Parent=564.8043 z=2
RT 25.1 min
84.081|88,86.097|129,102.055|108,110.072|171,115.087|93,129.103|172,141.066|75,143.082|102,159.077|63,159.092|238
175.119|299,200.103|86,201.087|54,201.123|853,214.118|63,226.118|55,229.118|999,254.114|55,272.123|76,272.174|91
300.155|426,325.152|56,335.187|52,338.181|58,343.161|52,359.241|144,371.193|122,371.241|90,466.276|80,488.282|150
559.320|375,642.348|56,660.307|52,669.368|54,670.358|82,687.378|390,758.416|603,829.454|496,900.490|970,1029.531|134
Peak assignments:
* 86.097 = imm(L/I)
* 102.055 = imm(E)
* 115.087 = int(AA-CO)
* 143.082 = int(AA)
* 175.119 = y1
* 200.103 = int(AQ)
* 201.087 = int(EA)
* 201.123 = a2
* 214.118 = int(AAA)
* 229.118 = b2
* 254.114 = int(EAA-H2O)
* 272.123 = int(EAA)
* 300.155 = b3
* 335.187 = y6-H2O++
* 343.161 = int(EAAA)
* 359.241 = y3
* 371.193 = b4
* 488.282 = y4
* 559.320 = y5
* 669.368 = y6-H2O
* 670.358 = y6-NH3
* 687.378 = y6
* 758.416 = y7
* 829.454 = y8
* 900.490 = y9
* 1029.531 = y10
Match: VEAAAQAEALR
Posterior probability: 0.99
Could also be: -
Chemical formula: C47H81N15O17 | Monoisotopic mass: 1127.5935 Da | Intensity explained: 84% | Cleavages seen: 9 of 10 | Protein match: Band 7 domain-containing protein (FRAAL0512, Q0RTB4) | Location: 272-282 | Protein's organism: Frankia alni | Observed mass: 1127.594 Da | Order not shown by the fragments: A9-L10

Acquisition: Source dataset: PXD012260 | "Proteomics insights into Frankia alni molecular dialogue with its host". The sample was taken from Frankia alni ACN14a. Sample details: strain: ACN14a. Proteolysis: trypsin. The instrument in this experiment was Q Exactive.